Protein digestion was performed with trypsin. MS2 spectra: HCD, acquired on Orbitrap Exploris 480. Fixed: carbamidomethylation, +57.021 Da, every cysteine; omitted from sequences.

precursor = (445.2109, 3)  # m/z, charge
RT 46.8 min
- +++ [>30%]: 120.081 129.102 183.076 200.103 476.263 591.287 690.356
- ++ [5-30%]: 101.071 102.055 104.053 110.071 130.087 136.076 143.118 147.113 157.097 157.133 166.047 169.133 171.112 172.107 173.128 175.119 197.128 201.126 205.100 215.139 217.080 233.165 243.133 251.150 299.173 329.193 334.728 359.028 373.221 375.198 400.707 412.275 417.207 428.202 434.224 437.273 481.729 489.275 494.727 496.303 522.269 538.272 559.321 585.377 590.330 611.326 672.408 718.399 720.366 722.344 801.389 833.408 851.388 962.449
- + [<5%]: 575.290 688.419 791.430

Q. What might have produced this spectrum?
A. TMIHEAEFAER - 0.98

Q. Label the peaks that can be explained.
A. 175.12 y(1); 375.20 y(3); 522.27 y(4); 722.34 y(6); 851.39 y(7); 494.73 y(8) 2+; 205.10 a(2); 102.06 immonium E; 104.05 immonium M; 110.07 immonium H; 120.08 immonium F
Likely also present: AQVDFGPR/2 at m/z 445.23, with 200.10 b(2); 299.17 b(3); 329.19 y(3); 476.26 y(4); 591.29 y(5); 690.36 y(6)